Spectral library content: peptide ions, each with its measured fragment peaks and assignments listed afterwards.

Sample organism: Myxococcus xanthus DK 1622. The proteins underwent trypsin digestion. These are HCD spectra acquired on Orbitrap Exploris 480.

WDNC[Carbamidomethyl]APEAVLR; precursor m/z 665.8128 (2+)
274.119  4% = a2
275.081  8% = NC[Carbamidomethyl] internal
284.197  11%
285.088  13%
288.203  10% = y2
291.166  2%
298.141  3% = APE internal
302.114  14% = b2
322.188  27%
338.144  4%
342.706  6% = y6(2+)
345.170  2%
346.120  5% = NC[Carbamidomethyl]A internal
353.109  3%
362.200  2%
370.136  4%
376.223  2%
382.105  5%
387.272  6% = y3
390.108  3% = DNC[Carbamidomethyl] internal
399.129  7% = b3-17
409.232  5%
410.230  2%
416.157  8% = b3
417.156  2%
433.181  4%
437.216  5%
451.224  2%
458.310  8% = y4
468.150  3%
474.304  2%
475.295  2%
494.168  2%
498.235  2%
511.194  2%
515.259  3% = y9(2+)
523.785  2%
531.161  3%
535.261  2%
536.265  8%
539.186  5%
545.335  2%
548.192  2% = a4
556.216  2%
559.161  5% = b4-17
574.308  3%
576.190  4% = b4
587.354  4% = y5
590.307  6%
602.203  2%
603.287  2%
611.799  2%
629.814  2%
630.194  2% = b5-17
630.316  2%
635.303  3%
647.307  16%
648.293  12%
649.283  5%
657.302  15% = parent-17(2+)
673.394  2%
674.398  3%
684.404  100% = y6
724.362  3%
725.374  3%
755.442  40% = y7
761.374  2%
766.361  2%
796.383  2%
802.434  2%
803.439  2%
814.443  2%
824.450  2%
853.430  2%
879.438  2%
888.492  3%
889.485  5%
890.478  6%
904.450  2%
909.475  2%
915.473  23% = y8
925.462  2%
929.480  2%
946.496  14%
947.498  27%
992.522  2%
995.461  2%
1012.489  3% = y9-17
1017.521  3%
1018.538  3%
1029.515  27% = y9
1045.560  6%
1046.567  16%
1121.568  5%
1127.512  5% = y10-17
1130.598  2%
1131.613  5%
1144.543  27% = y10
1155.514  6%
1159.661  3%
Reliability: 0.99

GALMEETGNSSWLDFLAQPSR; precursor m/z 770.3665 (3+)
252.134  3%
258.146  2%
261.092  4% = ME internal
261.160  5% = FL internal
262.150  4% = y2
263.102  5% = DF internal
272.176  3%
274.120  3% = SW internal
297.193  4%
308.128  4%
342.177  4% = y3-17
344.145  2%
359.204  71% = y3
373.192  5% = b4
376.187  6% = LDF internal
390.136  3% = MEE internal
398.172  2%
415.195  5% = WLD internal
469.249  4% = y4-18
470.242  6% = y4-17
474.241  3% = a5
487.263  37% = y4
490.262  6%
502.232  8% = b5
525.779  8%
541.279  3% = y5-17
545.290  3%
558.220  2%
558.300  100% = y5
582.317  3%
589.265  2%
621.325  4%
623.334  3%
631.271  6% = b6
633.281  3%
639.341  5%
671.385  39% = y6
674.861  6%
677.353  3%
710.377  6%
732.323  7% = b7
738.400  3%
738.917  3%
746.338  2%
760.329  3%
761.350  3% = a8
764.740  3%
777.413  5%
789.349  3% = b8
818.454  29% = y7
820.443  3%
850.436  3%
853.461  3%
861.365  5%
862.381  3%
868.398  3%
886.379  2%
890.498  4%
903.389  5% = b9
904.410  3%
925.436  2%
931.479  3%
933.479  63% = y8
948.002  2%
961.531  6%
969.600  4%
970.472  4%
972.502  4%
973.404  3% = b10-17
990.423  9% = b10
991.407  4%
1021.490  2%
1032.562  4%
1041.423  4%
1042.415  4%
1046.564  22% = y9
1059.439  8% = b11-18
1060.429  6% = b11-17
1061.470  3%
1070.562  3%
1077.444  6% = b11
1078.470  3%
1084.605  2%
1119.604  4%
1146.611  4%
1228.515  2%
1229.538  2%
1232.659  7%
1245.517  5% = b12-18
1246.511  6% = b12-17
1250.532  2%
1263.528  7% = b12
1264.551  4%
1303.712  3%
1319.676  3% = y11
1474.643  3%
1491.645  15% = b14
1621.732  2%
1638.709  3% = b15
1639.715  4% = b15+i
Reliability: 0.99

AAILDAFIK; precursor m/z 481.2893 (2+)
256.166  19% = b3
260.140  7%
260.196  15% = y2
263.133  6%
300.154  9% = LDA internal
301.154  7%
303.215  9%
334.140  15% = DAF internal
372.177  7%
407.263  8% = y3
410.254  8% = y7(2+)
419.230  12%
447.225  18% = LDAF internal
463.803  7%
476.269  7%
478.304  18% = y4
532.310  7%
593.331  56% = y5
596.292  11%
597.039  6%
606.863  13%
652.368  8%
673.444  14%
676.349  8%
706.413  100% = y6
731.409  24%
780.390  6%
791.464  9%
819.497  45% = y7
820.511  11%
844.501  10%
975.548  6%
Reliability: 0.99